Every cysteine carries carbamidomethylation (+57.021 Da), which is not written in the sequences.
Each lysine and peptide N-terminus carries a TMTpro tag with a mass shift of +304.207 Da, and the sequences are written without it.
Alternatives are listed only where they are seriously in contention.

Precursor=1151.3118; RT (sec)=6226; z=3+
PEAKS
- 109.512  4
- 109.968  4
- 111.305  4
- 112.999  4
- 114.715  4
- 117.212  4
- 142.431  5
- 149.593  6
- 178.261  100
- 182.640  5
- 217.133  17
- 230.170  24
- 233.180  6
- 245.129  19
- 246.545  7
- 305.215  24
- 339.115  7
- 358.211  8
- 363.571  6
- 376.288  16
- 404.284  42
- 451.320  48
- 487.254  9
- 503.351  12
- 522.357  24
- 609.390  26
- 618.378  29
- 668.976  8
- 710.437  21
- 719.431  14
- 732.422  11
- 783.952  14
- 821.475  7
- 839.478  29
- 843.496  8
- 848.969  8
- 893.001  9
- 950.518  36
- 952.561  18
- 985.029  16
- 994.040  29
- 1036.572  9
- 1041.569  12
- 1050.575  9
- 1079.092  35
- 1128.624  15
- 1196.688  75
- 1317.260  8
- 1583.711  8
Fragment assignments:
- y1 +K, 451.32
- y2 +A, 522.36
- y3 +S, 609.39
- y4 +T, 710.44
- y5 +E, 839.48
- y6 +L, 952.56
- y8 +PF, 1196.69
- b1 +V, 404.28
- b2 +V, 503.35
- b3 +D, 618.38
- b4 +N, 732.42
- b8^2, 719.43
- b9^2 +E, 783.95
- b11^2 +FA, 893.00
- b12^2 +D, 950.52
- b13^2 +S, 994.04
- b14^2 +L, 1050.58
- b15^2 +G, 1079.09
- b16^2 +V, 1128.62
- y5-18, 821.48
- b10-17^2, 848.97
- b13-18^2, 985.03
- b14-18^2, 1041.57
- a1, 376.29
- int PF-28, 217.13
- int PF, 245.13
- int PFL, 358.21
- int PFLE, 487.25
- whole tag, 305.22
Peptide candidates:
  VVDNTTAKEFADSLGVPFLETSAK: 99%
Modifications: only the fixed ones; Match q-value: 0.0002; Observed mass: 3450.914 Da; Residues the ladder does not order: T5-K8, F10-A11, P17-F18

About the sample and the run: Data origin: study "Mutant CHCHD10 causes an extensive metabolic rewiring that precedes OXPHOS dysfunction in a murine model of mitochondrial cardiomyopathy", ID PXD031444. The sample analysed here came from Mus musculus. Recorded for this sample: material: heart. Digest: trypsin. Mass spectrometer: Orbitrap Fusion Lumos. Fragmentation method: HCD.